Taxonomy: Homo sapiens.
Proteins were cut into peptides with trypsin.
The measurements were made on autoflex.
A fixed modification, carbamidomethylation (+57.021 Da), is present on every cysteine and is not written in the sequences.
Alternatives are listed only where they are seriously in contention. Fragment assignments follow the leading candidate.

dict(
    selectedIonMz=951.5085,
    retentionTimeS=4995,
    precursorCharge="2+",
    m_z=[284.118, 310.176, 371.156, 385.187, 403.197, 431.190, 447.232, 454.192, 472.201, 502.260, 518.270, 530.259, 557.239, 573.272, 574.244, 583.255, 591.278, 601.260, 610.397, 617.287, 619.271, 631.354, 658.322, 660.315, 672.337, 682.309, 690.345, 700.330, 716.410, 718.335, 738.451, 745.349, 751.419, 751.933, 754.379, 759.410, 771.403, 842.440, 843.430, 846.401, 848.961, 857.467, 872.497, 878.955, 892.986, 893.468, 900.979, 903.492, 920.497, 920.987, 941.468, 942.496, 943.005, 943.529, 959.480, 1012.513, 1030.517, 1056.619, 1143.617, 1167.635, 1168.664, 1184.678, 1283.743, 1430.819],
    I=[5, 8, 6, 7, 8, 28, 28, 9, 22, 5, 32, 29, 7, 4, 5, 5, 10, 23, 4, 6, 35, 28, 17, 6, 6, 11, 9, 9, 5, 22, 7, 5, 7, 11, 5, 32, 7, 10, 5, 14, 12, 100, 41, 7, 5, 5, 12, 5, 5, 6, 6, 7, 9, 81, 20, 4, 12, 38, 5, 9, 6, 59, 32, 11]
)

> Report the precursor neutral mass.
Subtract 1.00728 from the m/z and multiply the result by 2: 1901.002 Da.

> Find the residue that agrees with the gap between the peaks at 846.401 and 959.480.
The gap amounts to 113.079; the matching residue is leucine or isoleucine (L/I) at residue mass 113.084.

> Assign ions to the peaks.
857.467 y15^2, 943.529 y8, 1184.678 y10, 872.497 y7, 1056.619 y9, 619.271 b6, 1283.743 y11, 518.270 y4, 759.410 y6, 530.259 int PDAFV, 631.354 y5, 447.232 y3, 431.190 int PDAF, 601.260 b6-H2O, 472.201 b5, 718.335 b7, 959.480 b9, 658.322 int PDAFVQ, 846.401 b8, 900.979 y16^2, 848.961 y15-NH3^2, 1030.517 b10, 1430.819 y12, 591.278 a6, 943.005 prec-NH3^2, 454.192 b5-H2O, 1167.635 y10-NH3, 690.345 a7, 700.330 b7-H2O, 310.176 y2, 751.419 y13^2, 942.496 prec-H2O^2, 941.468 b9-H2O, 371.156 int SPDA, 1012.513 b10-H2O

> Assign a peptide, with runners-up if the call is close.
TSPDAFVQLALQLAHYK
Confidence: 99%

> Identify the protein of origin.
Carnitine O-palmitoyltransferase 1, liver isoform (CPT1A, P50416), residues 564 to 580.

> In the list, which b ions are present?
b5, b6, b7, b8, b9 and b10.

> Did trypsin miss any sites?
No, none.